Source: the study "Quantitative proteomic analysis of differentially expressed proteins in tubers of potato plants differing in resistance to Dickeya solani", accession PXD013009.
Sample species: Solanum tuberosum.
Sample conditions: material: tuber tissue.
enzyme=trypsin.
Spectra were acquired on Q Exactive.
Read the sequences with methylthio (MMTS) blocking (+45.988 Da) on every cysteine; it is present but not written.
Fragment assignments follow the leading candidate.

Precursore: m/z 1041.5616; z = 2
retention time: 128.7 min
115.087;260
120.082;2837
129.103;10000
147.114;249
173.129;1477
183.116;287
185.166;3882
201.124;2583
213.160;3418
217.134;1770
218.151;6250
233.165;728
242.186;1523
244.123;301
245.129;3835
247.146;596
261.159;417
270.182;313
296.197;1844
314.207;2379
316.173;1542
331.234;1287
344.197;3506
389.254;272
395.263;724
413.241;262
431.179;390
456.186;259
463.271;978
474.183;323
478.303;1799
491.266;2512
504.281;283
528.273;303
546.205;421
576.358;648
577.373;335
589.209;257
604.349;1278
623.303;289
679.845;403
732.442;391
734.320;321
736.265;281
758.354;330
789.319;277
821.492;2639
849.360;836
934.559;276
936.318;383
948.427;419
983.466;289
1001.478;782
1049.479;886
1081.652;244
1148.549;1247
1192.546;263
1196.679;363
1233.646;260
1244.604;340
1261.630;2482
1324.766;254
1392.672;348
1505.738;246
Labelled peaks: y2 +KA 218.15 | y3 +I 331.23 | y4 +F 478.30 | y5 +V 577.37 | y7 +PF 821.49 | y9 +FI 1081.65 | y10 +D 1196.68 | y11 +K 1324.77 | b2 +LV 213.16 | b3 +T 314.21 | b7 758.35 | b9 +KD 1001.48 | b10 +F 1148.55 | b11 +I 1261.63 | b12 2+ +P 679.85 | y2-NH3 201.12 | b3-H2O 296.20 | b4-H2O 395.26 | b9-H2O 983.47 | b11-NH3 1244.60 | a2 185.17 | PF-CO internal 217.13 | FI-CO internal 233.17 | IK internal 242.19 | PF internal 245.13 | FV internal 247.15 | FI internal 261.16 | PFV internal 344.20 | FIK internal 389.25 | TVDD internal 431.18 | DDDK internal 474.18 | PFVF internal 491.27 | KDFI internal 504.28 | PFVFI internal 604.35 | PFVFIK internal 732.44 | imm(F) 120.08
Proposed sequence: LVTVDDDKDFIPFVFIKA
Confidence in the match: 50%
Other possibilities: LVTVDDDKDFLPFVFIKA (50%)
These differ only by I and L, which have the same mass.